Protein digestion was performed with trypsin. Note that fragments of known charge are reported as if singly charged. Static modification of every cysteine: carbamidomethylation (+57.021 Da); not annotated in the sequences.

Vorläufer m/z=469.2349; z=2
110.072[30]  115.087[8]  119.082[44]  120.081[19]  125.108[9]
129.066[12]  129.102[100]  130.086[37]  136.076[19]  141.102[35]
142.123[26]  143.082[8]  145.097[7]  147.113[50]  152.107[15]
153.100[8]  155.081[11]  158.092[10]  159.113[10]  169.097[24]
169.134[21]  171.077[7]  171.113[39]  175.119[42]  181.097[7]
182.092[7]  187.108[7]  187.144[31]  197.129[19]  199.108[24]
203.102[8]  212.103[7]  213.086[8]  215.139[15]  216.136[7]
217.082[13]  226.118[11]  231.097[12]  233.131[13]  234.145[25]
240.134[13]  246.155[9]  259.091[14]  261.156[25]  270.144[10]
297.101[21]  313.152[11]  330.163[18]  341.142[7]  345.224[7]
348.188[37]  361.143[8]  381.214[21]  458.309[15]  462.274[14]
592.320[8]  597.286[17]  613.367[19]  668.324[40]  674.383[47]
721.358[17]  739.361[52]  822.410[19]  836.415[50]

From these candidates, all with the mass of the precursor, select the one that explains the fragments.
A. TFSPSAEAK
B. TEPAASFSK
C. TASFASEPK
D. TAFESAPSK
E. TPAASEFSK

Option E.

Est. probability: 0.99
Peak labels: 120.081 [imm F] | 129.102 [y1-H2O] | 130.086 [y1-NH3] | 147.113 [y1] | 171.113 [a2] | 181.097 [b2-H2O] | 199.108 [b2] | 216.136 [y2-H2O] | 234.145 [y2] | 240.134 [PAA internal] | 270.144 [b3] | 381.214 [y3] | 597.286 [y5] | 668.324 [y6] | 721.358 [y7-H2O] | 739.361 [y7] | 836.415 [y8]